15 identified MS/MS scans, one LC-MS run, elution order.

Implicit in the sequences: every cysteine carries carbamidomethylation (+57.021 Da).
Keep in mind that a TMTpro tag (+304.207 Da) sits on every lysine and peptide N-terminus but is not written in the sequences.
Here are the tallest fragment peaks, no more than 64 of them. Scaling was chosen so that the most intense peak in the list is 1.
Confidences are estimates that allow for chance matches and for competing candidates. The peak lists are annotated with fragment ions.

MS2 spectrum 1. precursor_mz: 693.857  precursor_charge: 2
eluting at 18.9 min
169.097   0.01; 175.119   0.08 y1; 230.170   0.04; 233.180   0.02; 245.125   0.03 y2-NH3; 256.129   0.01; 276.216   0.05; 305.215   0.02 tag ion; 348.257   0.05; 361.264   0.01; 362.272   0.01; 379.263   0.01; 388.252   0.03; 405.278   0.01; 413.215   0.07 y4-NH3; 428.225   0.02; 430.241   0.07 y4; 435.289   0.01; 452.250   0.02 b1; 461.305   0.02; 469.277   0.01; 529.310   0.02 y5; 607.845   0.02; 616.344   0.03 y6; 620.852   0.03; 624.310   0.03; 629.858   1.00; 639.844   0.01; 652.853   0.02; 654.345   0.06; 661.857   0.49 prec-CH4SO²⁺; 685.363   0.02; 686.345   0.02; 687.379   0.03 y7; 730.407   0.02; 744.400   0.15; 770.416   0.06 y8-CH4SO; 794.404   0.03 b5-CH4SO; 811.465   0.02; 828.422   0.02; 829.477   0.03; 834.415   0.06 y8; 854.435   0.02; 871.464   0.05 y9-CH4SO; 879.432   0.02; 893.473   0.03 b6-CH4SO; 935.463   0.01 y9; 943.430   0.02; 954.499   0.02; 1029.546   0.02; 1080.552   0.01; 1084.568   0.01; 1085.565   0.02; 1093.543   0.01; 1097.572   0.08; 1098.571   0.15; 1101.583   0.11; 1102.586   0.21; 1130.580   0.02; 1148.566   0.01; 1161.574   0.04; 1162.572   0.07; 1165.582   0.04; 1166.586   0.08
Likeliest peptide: M[Oxidation]TM[Oxidation]ASVPASR
Assignment confidence: highly likely, 90%
Other contenders: none close
Share of listed intensity explained: 29%
Source protein: Non-structural protein 1 (NS1, A0A343VTP4)

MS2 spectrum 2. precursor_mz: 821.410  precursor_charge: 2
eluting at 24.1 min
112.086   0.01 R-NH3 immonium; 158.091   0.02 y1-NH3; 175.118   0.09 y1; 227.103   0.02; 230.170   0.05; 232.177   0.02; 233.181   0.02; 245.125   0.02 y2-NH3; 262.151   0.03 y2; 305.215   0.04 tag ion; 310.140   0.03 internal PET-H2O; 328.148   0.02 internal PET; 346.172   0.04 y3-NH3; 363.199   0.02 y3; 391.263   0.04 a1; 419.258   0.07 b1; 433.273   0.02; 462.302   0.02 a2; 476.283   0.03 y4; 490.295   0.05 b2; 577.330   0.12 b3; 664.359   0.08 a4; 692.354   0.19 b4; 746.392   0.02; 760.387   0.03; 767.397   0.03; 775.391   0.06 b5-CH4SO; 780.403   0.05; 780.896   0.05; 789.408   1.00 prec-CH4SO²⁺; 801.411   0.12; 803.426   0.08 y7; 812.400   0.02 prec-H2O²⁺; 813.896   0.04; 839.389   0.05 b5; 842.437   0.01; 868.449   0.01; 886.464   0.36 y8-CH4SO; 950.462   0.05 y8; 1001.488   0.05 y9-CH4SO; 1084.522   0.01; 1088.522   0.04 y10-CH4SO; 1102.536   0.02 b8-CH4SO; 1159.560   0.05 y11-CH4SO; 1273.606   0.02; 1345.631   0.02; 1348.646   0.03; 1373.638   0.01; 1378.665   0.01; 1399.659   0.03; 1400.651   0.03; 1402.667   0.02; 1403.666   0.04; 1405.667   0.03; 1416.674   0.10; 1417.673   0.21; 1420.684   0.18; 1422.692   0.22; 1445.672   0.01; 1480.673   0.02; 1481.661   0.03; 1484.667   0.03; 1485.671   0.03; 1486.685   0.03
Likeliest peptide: NASDM[Oxidation]PETITSR
Assignment confidence: almost certain, 99%
Other contenders: none close
Share of listed intensity explained: 62%
Source protein: Signal peptide peptidase (HM13, Q8TCT9)

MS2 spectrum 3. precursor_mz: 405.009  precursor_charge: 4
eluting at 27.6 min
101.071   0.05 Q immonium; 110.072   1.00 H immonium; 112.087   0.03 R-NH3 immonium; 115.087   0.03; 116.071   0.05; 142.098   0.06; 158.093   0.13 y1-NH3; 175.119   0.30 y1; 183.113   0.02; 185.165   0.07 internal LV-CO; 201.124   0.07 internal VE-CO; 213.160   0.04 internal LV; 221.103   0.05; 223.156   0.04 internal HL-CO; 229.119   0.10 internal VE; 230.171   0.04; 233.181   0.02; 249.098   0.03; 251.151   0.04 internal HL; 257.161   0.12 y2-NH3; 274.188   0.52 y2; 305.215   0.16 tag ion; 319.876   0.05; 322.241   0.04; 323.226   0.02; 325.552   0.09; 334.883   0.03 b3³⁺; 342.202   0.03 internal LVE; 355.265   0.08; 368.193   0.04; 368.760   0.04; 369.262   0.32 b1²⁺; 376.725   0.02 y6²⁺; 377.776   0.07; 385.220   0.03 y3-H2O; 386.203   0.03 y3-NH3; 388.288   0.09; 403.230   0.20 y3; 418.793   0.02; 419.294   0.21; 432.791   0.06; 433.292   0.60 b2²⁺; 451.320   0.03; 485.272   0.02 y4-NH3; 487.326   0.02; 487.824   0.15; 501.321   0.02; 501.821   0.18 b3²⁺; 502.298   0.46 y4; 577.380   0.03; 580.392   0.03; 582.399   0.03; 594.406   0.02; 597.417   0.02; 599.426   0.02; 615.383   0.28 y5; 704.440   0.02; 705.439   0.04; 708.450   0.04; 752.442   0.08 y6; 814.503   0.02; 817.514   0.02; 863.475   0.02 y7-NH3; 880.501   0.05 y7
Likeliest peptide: KQHLVEVR
Assignment confidence: almost certain, 99%
Other contenders: none close
Share of listed intensity explained: 76%
Source protein: Cytoplasmic dynein 1 heavy chain 1 (DYNC1H1, Q14204)

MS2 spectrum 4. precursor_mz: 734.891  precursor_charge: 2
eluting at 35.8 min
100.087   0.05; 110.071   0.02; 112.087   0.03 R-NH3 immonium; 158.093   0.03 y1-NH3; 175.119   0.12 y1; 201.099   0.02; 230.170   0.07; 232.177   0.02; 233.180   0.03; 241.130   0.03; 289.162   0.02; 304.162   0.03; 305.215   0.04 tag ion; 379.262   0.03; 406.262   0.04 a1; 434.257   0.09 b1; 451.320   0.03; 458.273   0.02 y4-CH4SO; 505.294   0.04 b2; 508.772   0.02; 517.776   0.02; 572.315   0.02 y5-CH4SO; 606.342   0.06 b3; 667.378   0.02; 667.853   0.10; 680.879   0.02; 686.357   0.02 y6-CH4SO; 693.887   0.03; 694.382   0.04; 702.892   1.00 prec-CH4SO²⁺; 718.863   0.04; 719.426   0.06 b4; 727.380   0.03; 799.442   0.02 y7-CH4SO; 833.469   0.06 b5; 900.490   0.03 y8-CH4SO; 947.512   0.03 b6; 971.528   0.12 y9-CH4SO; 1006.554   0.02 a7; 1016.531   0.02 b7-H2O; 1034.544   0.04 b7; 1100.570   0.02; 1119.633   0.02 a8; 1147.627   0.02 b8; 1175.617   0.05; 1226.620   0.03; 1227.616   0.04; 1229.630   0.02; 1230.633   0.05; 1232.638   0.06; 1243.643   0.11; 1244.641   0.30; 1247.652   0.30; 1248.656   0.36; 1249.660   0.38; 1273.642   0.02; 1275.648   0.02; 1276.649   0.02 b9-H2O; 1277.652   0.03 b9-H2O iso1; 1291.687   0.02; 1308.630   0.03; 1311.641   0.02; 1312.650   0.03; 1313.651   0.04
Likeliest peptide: EATLNNSLM[Oxidation]R
Assignment confidence: highly likely, 90%
Other contenders: none close
Share of listed intensity explained: 44%
Source protein: Kinesin-like protein KIF13B (KIF13B, Q9NQT8)

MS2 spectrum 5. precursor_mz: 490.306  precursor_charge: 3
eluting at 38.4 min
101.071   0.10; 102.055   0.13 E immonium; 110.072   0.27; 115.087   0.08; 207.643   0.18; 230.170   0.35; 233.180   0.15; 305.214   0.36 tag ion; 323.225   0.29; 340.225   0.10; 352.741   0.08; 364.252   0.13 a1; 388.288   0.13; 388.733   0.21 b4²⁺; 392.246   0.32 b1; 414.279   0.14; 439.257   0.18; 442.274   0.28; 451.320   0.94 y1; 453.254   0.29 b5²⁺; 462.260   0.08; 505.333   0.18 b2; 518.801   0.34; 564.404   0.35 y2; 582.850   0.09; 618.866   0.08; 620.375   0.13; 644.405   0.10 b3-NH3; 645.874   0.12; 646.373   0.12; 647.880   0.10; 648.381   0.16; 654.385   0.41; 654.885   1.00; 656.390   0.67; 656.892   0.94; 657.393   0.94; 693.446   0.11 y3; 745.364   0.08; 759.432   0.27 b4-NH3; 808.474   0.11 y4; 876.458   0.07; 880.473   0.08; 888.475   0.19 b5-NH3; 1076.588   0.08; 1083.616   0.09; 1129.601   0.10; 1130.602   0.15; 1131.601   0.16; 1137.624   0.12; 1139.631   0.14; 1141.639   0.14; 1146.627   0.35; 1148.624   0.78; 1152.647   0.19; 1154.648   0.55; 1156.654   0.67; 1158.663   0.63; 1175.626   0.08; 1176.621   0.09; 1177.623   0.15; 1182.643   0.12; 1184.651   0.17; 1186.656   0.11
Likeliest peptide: SIRDEIK
Assignment confidence: almost certain, 99%
Other contenders: none close
Share of listed intensity explained: 23%
Source protein: Enhancer of mRNA-decapping protein 4 (EDC4, Q6P2E9)

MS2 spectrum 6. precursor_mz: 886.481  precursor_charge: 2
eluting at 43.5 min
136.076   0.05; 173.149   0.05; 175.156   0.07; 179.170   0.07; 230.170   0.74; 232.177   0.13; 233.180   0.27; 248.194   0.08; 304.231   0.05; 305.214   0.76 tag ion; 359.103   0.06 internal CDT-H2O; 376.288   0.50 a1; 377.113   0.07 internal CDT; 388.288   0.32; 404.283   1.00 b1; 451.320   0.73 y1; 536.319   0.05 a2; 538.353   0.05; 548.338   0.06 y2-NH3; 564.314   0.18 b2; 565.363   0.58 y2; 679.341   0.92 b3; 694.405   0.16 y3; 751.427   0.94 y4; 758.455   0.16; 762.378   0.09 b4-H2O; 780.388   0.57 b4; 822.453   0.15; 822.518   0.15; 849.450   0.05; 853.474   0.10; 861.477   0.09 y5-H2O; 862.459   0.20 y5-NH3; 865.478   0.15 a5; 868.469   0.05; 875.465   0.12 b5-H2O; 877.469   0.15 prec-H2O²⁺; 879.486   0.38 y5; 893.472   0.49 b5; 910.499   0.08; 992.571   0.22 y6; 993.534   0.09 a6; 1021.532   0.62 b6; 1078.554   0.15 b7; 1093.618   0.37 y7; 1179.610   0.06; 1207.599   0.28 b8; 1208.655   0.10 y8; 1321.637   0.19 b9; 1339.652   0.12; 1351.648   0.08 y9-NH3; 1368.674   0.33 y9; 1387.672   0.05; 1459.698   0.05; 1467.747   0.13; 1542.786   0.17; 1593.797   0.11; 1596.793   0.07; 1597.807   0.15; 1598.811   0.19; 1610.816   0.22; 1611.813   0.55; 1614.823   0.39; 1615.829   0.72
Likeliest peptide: VCDTLQGENK
Assignment confidence: almost certain, 99%
Other contenders: none close
Share of listed intensity explained: 66%
Source protein: Golgin subfamily B member 1 (GOLGB1, Q14789)

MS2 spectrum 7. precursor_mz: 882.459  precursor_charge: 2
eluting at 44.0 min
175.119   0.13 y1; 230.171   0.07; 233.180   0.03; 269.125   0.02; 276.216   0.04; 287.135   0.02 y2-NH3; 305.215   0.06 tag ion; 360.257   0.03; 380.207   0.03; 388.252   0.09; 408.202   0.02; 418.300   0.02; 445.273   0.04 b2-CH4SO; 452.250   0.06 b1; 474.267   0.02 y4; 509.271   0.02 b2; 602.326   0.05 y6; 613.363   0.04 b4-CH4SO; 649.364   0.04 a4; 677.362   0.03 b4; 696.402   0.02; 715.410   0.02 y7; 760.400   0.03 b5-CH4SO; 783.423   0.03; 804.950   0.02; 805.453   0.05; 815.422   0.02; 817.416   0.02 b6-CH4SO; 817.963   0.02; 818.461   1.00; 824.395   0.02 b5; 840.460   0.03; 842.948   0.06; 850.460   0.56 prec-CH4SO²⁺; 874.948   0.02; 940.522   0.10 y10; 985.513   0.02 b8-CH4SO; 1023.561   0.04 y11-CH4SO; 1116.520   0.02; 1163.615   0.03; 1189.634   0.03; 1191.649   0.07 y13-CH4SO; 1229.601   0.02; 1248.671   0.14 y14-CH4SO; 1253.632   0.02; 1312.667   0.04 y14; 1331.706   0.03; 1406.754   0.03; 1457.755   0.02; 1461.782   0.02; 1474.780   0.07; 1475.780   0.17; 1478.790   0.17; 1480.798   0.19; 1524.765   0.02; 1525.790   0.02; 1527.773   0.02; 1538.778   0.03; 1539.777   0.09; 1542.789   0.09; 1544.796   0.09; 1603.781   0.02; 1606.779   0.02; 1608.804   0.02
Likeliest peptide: M[Oxidation]GPAM[Oxidation]GPALGAGIER
Assignment confidence: highly likely, 90%
Other contenders: none close
Share of listed intensity explained: 36%
Source protein: Heterogeneous nuclear ribonucleoprotein M (HNRNPM, P52272)

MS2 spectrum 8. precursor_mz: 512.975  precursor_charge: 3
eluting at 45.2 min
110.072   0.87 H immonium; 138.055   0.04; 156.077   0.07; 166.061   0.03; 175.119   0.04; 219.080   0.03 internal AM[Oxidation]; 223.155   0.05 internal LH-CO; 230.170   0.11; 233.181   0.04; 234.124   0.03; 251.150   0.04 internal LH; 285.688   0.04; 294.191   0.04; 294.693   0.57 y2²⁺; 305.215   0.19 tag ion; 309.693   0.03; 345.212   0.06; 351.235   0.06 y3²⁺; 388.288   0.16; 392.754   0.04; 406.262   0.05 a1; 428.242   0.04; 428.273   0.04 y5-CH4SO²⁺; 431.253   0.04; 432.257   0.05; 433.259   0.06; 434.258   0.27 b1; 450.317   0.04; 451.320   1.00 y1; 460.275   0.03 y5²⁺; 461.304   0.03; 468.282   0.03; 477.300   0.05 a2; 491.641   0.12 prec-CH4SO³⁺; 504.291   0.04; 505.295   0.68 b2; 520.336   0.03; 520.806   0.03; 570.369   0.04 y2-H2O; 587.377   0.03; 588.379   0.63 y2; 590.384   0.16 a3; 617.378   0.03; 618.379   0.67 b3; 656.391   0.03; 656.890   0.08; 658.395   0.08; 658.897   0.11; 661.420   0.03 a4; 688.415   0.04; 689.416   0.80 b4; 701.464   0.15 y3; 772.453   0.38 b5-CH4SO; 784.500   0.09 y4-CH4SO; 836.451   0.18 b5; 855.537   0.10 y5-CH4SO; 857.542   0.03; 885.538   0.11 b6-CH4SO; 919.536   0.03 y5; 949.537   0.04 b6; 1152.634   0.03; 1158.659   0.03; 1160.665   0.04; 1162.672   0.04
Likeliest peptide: EAIAM[Oxidation]LHK
Assignment confidence: almost certain, 99%
Other contenders: none close
Share of listed intensity explained: 82%
Source protein: Cohesin subunit SA-2 (STAG2, Q8N3U4)

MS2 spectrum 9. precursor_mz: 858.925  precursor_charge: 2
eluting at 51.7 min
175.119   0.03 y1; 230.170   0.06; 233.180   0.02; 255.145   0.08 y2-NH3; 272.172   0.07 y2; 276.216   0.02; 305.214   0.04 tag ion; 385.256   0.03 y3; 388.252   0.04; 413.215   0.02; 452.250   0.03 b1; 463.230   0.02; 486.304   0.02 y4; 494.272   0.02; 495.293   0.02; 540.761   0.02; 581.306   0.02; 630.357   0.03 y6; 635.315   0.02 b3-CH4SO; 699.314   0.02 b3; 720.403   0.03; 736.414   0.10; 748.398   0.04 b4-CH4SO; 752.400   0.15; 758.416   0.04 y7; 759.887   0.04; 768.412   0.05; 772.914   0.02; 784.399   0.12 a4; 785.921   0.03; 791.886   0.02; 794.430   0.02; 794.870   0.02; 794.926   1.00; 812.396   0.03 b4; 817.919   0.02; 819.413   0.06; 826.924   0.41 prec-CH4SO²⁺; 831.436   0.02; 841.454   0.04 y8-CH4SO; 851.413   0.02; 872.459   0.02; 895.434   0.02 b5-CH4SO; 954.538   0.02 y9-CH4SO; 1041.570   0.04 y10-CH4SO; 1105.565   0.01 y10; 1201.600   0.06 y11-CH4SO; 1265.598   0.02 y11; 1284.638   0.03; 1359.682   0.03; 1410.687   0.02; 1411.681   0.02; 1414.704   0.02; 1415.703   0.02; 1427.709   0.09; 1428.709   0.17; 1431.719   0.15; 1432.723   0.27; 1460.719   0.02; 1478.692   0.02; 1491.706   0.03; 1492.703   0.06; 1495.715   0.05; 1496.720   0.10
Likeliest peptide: M[Oxidation]CSLM[Oxidation]QGSTLPR
Assignment confidence: highly likely, 90%
Other contenders: none close
Share of listed intensity explained: 29%
Source protein: Nucleoprotein (NP, A0A3G2CFP0)

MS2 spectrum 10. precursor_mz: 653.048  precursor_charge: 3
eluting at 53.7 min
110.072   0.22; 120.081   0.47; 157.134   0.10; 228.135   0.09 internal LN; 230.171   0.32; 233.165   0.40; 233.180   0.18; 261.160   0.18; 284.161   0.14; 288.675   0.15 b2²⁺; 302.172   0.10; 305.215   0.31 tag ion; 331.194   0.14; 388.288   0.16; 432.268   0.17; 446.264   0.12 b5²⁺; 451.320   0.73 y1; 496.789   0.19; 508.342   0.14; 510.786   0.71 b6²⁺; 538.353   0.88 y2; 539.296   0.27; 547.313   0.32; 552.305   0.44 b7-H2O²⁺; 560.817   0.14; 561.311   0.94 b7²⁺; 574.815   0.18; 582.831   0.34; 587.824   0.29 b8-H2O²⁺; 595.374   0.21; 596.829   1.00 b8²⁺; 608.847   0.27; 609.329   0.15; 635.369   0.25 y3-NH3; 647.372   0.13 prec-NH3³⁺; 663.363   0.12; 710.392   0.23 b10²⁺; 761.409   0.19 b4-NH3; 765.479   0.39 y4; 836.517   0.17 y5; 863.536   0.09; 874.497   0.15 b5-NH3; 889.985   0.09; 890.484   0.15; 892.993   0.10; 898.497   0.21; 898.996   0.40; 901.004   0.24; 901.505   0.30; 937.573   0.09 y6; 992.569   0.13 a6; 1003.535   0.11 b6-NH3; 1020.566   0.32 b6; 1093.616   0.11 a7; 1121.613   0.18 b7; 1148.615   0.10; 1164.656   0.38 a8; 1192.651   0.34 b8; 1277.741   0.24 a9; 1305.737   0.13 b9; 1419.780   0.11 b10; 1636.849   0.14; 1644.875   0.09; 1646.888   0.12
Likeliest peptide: RDTTLETALNSK
Assignment confidence: almost certain, 99%
Other contenders: none close
Share of listed intensity explained: 57%
Source protein: SWI/SNF-related matrix-associated actin-dependent regulator of chromatin subfamily A member 2 (SMARCA2, P51531)

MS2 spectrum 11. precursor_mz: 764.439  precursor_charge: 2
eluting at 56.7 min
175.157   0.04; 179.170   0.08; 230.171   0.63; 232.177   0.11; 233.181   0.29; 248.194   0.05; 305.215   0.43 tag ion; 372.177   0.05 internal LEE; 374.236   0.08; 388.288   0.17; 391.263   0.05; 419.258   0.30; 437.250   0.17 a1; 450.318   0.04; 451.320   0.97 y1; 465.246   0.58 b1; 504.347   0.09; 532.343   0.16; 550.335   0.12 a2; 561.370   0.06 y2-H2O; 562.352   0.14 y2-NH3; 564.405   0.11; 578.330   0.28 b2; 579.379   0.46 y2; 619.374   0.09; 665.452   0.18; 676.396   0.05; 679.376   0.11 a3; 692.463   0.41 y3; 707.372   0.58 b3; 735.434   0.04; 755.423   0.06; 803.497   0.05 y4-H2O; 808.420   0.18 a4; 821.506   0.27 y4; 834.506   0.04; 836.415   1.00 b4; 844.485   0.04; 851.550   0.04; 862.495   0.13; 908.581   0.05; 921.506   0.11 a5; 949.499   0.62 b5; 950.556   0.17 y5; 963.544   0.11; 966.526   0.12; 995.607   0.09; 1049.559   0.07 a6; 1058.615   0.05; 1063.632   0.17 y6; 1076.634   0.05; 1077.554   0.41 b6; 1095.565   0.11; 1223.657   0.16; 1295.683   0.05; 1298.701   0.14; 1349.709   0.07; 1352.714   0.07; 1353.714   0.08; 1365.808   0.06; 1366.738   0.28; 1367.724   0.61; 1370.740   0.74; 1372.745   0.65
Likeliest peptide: CLEELQK
Assignment confidence: almost certain, 99%
Other contenders: none close
Share of listed intensity explained: 54%
Source protein: Proteasome subunit beta type-2 (PSMB2, P49721)

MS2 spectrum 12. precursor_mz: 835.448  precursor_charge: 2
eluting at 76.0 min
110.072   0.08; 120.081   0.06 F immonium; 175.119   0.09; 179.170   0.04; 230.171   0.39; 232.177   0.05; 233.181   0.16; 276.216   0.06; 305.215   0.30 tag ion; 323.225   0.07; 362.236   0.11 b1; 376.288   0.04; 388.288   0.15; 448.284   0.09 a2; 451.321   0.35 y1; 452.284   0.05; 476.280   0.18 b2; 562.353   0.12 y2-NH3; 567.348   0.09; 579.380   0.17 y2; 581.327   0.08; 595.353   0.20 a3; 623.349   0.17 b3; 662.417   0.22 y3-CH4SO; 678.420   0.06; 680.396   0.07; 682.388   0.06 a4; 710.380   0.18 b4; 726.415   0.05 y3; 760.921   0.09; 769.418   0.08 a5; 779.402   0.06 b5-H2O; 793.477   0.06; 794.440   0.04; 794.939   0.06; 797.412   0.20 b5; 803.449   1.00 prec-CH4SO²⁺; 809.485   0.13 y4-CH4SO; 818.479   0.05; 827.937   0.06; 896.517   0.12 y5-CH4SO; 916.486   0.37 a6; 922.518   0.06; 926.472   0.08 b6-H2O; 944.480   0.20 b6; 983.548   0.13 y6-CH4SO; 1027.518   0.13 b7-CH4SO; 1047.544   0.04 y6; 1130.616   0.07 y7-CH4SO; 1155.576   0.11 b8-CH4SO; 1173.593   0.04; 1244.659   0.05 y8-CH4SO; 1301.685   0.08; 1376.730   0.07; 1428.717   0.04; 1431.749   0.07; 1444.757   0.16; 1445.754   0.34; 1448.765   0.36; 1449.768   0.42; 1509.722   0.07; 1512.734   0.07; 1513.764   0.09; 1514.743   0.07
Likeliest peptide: GNFSSFM[Oxidation]QK
Assignment confidence: almost certain, 99%
Other contenders: none close
Share of listed intensity explained: 57%
Source protein: Glutamine--fructose-6-phosphate aminotransferase [isomerizing] 1 (GFPT1, Q06210)

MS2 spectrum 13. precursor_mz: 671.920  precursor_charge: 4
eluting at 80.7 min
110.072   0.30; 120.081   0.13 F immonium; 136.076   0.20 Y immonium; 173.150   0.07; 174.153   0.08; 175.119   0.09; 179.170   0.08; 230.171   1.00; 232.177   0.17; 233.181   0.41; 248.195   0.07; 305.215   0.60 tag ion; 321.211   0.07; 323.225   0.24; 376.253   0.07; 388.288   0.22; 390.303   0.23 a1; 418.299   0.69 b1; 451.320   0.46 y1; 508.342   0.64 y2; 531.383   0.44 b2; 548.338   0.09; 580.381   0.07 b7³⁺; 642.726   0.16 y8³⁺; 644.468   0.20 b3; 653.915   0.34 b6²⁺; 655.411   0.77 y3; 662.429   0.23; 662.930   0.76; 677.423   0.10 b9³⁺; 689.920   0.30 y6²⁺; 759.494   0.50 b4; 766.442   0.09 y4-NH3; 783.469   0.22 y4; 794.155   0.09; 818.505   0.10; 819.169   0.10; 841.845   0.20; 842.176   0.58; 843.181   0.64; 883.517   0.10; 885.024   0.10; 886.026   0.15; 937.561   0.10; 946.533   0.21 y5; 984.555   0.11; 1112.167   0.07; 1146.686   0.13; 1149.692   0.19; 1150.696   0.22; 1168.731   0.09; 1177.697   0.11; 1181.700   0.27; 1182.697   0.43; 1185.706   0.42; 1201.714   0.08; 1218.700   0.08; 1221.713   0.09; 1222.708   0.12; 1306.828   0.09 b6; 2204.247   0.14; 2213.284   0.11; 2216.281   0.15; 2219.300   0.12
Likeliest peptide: LILDKDKYQFGK
Assignment confidence: almost certain, 99%
Other contenders: none close
Share of listed intensity explained: 42%
Source protein: Unconventional myosin-Va (MYO5A, Q9Y4I1)

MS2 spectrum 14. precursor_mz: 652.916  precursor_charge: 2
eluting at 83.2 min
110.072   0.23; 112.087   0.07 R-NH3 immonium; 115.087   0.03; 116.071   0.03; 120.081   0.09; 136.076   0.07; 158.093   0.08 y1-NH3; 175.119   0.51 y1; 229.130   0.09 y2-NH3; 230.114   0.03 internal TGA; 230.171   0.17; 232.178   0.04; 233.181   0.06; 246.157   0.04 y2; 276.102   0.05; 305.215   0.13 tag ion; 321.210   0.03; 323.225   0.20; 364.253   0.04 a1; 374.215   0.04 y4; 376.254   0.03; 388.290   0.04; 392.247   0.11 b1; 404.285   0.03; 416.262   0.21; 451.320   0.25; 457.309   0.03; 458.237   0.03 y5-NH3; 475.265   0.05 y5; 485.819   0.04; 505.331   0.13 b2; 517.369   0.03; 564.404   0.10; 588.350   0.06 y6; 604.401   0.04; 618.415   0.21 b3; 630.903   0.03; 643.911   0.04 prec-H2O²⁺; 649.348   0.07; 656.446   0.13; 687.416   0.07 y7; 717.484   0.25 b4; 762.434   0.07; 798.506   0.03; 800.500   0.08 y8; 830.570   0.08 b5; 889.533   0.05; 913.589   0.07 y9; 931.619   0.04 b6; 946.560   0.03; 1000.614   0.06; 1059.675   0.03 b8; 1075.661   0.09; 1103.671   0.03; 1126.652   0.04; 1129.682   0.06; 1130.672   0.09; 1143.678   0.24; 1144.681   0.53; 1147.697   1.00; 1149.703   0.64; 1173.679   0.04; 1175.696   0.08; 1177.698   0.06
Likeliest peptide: SLLVLTGAAR
Assignment confidence: almost certain, 99%
Other contenders: none close
Share of listed intensity explained: 31%
Source protein: Alpha-ketoglutarate-dependent dioxygenase alkB homolog 4 (ALKBH4, Q9NXW9)
Likely also present: SAADIIALAR [z=2] - 649.35 (b4); 656.45 (y6); 762.43 (b5); 946.56 (b7); 1130.67 (b9)

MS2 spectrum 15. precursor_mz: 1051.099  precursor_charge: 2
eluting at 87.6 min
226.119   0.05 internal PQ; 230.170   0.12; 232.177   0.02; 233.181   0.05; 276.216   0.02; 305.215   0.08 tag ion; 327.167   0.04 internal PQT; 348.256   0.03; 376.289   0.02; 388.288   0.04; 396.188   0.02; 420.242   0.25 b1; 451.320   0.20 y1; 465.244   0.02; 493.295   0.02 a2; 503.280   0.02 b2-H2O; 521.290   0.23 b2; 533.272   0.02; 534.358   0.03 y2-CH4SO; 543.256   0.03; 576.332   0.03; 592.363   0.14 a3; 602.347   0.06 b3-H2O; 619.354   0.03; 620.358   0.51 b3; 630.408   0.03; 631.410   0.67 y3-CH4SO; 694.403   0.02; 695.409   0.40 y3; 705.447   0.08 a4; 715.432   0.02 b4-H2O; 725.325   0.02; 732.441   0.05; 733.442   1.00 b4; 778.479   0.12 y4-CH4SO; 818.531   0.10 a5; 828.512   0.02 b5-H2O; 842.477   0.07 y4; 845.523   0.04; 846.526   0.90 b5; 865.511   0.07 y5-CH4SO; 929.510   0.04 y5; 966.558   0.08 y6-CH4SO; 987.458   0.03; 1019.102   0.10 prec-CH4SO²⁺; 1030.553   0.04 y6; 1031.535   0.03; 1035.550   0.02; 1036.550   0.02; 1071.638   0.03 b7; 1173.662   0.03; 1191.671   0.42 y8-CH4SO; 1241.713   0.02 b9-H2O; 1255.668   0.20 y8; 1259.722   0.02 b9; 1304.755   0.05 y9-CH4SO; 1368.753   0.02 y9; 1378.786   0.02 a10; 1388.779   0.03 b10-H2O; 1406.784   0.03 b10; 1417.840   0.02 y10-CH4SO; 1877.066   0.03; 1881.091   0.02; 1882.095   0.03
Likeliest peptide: DTVLLPQTSFPM[Oxidation]K
Assignment confidence: almost certain, 99%
Other contenders: none close
Share of listed intensity explained: 88%
Source protein: Isoleucine--tRNA ligase, mitochondrial (IARS2, Q9NSE4)

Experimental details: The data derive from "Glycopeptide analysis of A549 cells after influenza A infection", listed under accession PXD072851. Recorded for this sample: organism: Homo sapiens; influenza A virus; strain: A549; material: cells; fraction: F14. Protease for the digest: trypsin. Which fragmentation method? HCD.